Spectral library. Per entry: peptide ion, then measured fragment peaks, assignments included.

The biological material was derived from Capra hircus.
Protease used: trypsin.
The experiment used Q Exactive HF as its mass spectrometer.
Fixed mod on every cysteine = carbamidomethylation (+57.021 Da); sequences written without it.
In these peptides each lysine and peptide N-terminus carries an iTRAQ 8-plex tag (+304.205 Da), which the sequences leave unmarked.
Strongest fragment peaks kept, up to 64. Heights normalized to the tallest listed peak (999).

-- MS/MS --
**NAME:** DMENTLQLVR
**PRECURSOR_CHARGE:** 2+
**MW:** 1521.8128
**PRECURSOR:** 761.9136
peak, m/e, Relative intensity, label
1, 101.071, 183, imm(Q)
2, 104.053, 60, imm(M)
3, 110.071, 97, 
4, 112.087, 72, imm(R-NH3)
5, 139.087, 57, 
6, 141.092, 55, 
7, 143.110, 51, 
8, 145.101, 100, 
9, 147.109, 120, 
10, 149.116, 83, 
11, 158.093, 125, y1-NH3
12, 159.105, 56, 
13, 163.112, 69, 
14, 175.119, 770, y1
15, 201.182, 331, 
16, 203.184, 232, 
17, 205.190, 184, 
18, 214.156, 71, internal LQ-CO
19, 219.192, 124, 
20, 221.194, 91, 
21, 242.150, 122, internal LQ
22, 257.161, 131, y2-NH3
23, 274.188, 106, y2
24, 305.208, 69, 
25, 327.131, 52, 
26, 370.245, 69, y3-NH3
27, 376.118, 54, 
28, 387.270, 110, y3
29, 420.236, 790, b1
30, 439.207, 78, 
31, 448.209, 152, 
32, 498.305, 56, y4-NH3
33, 515.333, 119, y4
34, 551.280, 137, b2
35, 573.200, 70, 
36, 591.209, 80, 
37, 628.409, 112, y5
38, 680.320, 203, b3
39, 729.465, 122, y6
40, 794.366, 236, b4
41, 826.483, 66, y7-NH3
42, 843.506, 301, y7
43, 851.397, 84, 
44, 867.411, 68, 
45, 877.401, 144, b5-H2O
46, 895.407, 275, b5
47, 972.546, 184, y8
48, 990.478, 55, b6-H2O
49, 1008.490, 165, b6
50, 1059.559, 57, 
51, 1103.587, 735, y9
52, 1136.557, 159, b7
53, 1174.585, 57, 
54, 1200.607, 82, 
55, 1201.587, 138, 
56, 1218.617, 999, 
57, 1302.621, 63, 
58, 1304.634, 123, 
59, 1362.710, 73, 
60, 1364.709, 55, 
61, 1374.711, 104, 
62, 1376.723, 176, 
63, 1380.720, 259, 
64, 1382.715, 156, 
Conf.: 0.99

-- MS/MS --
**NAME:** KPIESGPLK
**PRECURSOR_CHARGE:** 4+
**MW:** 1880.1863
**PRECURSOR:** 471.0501
peak, m/e, Relative intensity, label
1, 102.055, 35, imm(E)
2, 127.087, 43, internal GP-CO
3, 129.103, 27, 
4, 136.076, 241, 
5, 139.087, 39, 
6, 141.091, 42, 
7, 141.103, 26, 
8, 143.107, 32, 
9, 145.101, 78, 
10, 147.109, 94, 
11, 149.117, 50, 
12, 153.108, 99, 
13, 155.082, 52, internal GP
14, 159.104, 22, 
15, 163.111, 33, 
16, 181.061, 18, 
17, 183.149, 266, internal PI-CO
18, 201.182, 160, 
19, 203.183, 105, 
20, 205.191, 54, 
21, 211.144, 69, internal PI
22, 215.121, 20, 
23, 219.193, 138, 
24, 221.195, 81, 
25, 223.201, 45, 
26, 233.129, 23, 
27, 304.227, 35, 
28, 305.209, 106, cleaved tag
29, 322.235, 34, 
30, 331.229, 64, y3++
31, 340.188, 29, 
32, 347.262, 21, 
33, 355.259, 52, 
34, 368.755, 100, 
35, 369.257, 999, b1++
36, 374.231, 37, 
37, 388.281, 31, 
38, 417.785, 51, b2++
39, 433.269, 22, 
40, 434.246, 35, 
41, 450.311, 27, 
42, 451.315, 441, y1
43, 460.327, 77, 
44, 465.240, 56, 
45, 473.823, 19, 
46, 474.326, 116, b3++
47, 508.282, 29, 
48, 536.278, 110, 
49, 538.846, 72, b4++
50, 563.303, 38, 
51, 564.398, 136, y2
52, 573.360, 34, b5-H2O++
53, 582.358, 23, b5++
54, 595.412, 21, 
55, 601.868, 43, b6-H2O++
56, 610.873, 74, b6++
57, 611.366, 22, 
58, 614.380, 59, 
59, 661.461, 39, 
60, 662.375, 24, 
61, 671.340, 28, 
62, 699.341, 44, 
63, 737.505, 56, b1
64, 916.540, 19, y6-H2O
Conf.: 0.99